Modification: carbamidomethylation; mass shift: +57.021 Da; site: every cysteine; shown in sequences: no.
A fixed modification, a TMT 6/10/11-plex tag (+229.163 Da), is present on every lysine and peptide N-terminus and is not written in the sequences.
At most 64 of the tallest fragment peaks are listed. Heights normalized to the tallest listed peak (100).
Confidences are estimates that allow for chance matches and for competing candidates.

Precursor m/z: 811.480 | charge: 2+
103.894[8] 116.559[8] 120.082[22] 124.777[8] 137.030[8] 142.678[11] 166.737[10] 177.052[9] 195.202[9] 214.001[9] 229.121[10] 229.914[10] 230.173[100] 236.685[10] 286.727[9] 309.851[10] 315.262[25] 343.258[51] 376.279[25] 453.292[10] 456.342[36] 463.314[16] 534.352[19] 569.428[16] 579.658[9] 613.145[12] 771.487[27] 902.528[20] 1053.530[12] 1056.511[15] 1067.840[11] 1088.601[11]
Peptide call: LLLSDMWASK
Match probability: 0.99
Close rivals: none
PTMs: only the fixed ones
Formula: C69[13C]8H126N14[15N]2O19S
Calculated monoisotopic mass: 1620.9315 Da
Intensity explained: 63%
Bond coverage: 8 of 9
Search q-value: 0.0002
Measured neutral mass: 1620.945 Da
Order taken from the database: S4-D5
Ion assignments: 230.17 = tag ion | 315.26 = a1 | 343.26 = b1 | 376.28 = y1 | 456.34 = b2 | 463.31 = y2 | 534.35 = y3 | 569.43 = b3 | 771.49 = b5 | 902.53 = b6 | 1053.53 = y7 | 1088.60 = b7

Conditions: Sample conditions: organism: Mus musculus; material: skin; treatment: vehicle (propylene glycol, ethanol, water); time: 1 week; fraction: 4. The peptides result from digestion with trypsin. Peptides were fragmented with HCD and the spectra were recorded on Q Exactive.